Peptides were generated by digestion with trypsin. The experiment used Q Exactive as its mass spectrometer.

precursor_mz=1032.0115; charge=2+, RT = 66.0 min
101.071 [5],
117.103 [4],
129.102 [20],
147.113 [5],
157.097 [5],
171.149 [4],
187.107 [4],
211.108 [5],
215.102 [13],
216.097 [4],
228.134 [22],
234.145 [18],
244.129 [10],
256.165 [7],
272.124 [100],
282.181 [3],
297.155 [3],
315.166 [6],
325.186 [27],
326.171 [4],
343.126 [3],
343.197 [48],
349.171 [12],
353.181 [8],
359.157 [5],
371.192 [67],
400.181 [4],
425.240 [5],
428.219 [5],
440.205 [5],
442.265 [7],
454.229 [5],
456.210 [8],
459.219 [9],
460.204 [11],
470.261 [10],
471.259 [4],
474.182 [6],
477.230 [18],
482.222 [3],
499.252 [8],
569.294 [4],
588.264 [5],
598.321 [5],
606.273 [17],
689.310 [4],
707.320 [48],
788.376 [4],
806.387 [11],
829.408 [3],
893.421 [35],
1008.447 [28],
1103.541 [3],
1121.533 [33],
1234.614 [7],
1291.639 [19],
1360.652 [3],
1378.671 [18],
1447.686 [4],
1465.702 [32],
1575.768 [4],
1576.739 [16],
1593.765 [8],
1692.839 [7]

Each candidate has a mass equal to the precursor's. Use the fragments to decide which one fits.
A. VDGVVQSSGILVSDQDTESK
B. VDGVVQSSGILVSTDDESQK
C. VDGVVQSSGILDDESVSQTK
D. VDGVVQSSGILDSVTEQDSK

Candidate D. Totals of matched b and y ions: 17 for A, 16 for B, 16 for C and 22 for D.

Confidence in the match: 0.99
Marked peaks:
b3: 272.124
b4: 371.192
y6: 707.320
a4: 343.197
y8: 893.421
y10: 1121.533
y14: 1465.702
y9: 1008.447
int. VQ: 228.134
y1-18: 129.102
y12: 1291.639
y13: 1378.671
y4: 477.230
y2: 234.145
y5: 606.273
y15-17: 1576.739
b2: 215.102
y3: 349.171
y7: 806.387
y4-17: 460.204
a3: 244.129
b5: 470.261
y4-18: 459.219
b4-18: 353.181
y15: 1593.765
int. GVV: 256.165
y11: 1234.614
y16: 1692.839
a5: 442.265
int. VQS: 315.166
int. TEQD: 474.182
int. GV: 157.097
y5-18: 588.264
int. TEQ: 359.157
Imm-Q: 101.071
b6: 598.321
y1: 147.113
y14-18: 1447.686
y7-18: 788.376
a2: 187.107
int. QS: 216.097
y6-18: 689.310
y13-18: 1360.652
int. VQS-18: 297.155
b9: 829.408